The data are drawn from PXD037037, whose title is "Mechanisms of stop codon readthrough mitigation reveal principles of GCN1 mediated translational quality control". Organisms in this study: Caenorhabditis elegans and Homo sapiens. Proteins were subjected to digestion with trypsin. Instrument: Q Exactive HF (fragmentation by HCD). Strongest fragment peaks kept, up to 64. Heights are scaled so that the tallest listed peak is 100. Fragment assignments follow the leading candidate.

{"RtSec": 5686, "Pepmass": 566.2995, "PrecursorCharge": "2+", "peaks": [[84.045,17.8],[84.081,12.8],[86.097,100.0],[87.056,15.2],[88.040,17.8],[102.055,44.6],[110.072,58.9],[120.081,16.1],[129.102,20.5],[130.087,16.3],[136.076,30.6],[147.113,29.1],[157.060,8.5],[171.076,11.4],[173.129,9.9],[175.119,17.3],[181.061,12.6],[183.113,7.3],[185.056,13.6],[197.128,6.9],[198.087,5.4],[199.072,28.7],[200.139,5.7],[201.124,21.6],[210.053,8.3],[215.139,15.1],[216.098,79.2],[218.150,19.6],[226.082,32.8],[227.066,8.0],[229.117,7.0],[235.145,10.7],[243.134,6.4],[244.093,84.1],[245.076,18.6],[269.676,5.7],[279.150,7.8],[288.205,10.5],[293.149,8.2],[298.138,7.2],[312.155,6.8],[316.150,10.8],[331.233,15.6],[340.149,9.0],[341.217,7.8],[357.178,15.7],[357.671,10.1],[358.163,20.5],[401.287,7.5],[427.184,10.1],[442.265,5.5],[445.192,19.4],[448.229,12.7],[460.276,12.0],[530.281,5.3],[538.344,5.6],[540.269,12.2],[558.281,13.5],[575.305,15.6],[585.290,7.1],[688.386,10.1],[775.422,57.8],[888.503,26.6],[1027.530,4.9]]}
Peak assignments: 147.113 [y(1)+], 218.150 [y(2)+], 331.233 [y(3)+], 460.276 [y(4)+], 575.305 [y(5)+], 688.386 [y(6)+], 775.422 [y(7)+], 888.503 [y(8)+], 244.093 [b(2)+], 357.178 [b(3)+], 129.102 [y(1)-H2O+], 130.087 [y(1)-NH3+], 200.139 [y(2)-H2O+], 201.124 [y(2)-NH3+], 442.265 [y(4)-H2O+], 558.281 [y(5)-NH3+], 279.150 [y(5)-H2O++], 226.082 [b(2)-H2O+], 227.066 [b(2)-NH3+], 340.149 [b(3)-NH3+], 427.184 [b(4)-NH3+], 540.269 [b(5)-NH3+], 87.056 [a(1)+], 216.098 [a(2)+], 215.139 [int(EI-CO)], 229.117 [int(LD)], 243.134 [int(EI)], 245.076 [int(DE)], 298.138 [int(SLD-H2O)], 316.150 [int(SLD)], 358.163 [int(LDE)], 445.192 [int(SLDE)], 84.045 [immonium E-H2O], 84.081 [immonium K-NH3], 86.097 [immonium L/I], 88.040 [immonium D], 102.055 [immonium E]
Assignment: NEISLDELAK (99%)
Chemical formula: C48H82N12O19 | Calculated mass: 1130.5819 Da | Mass error: +2.2 ppm | Matched intensity: 71% | Cleavages seen: 8 of 9 | Species: Caenorhabditis elegans | Precursor neutral mass: 1130.584 Da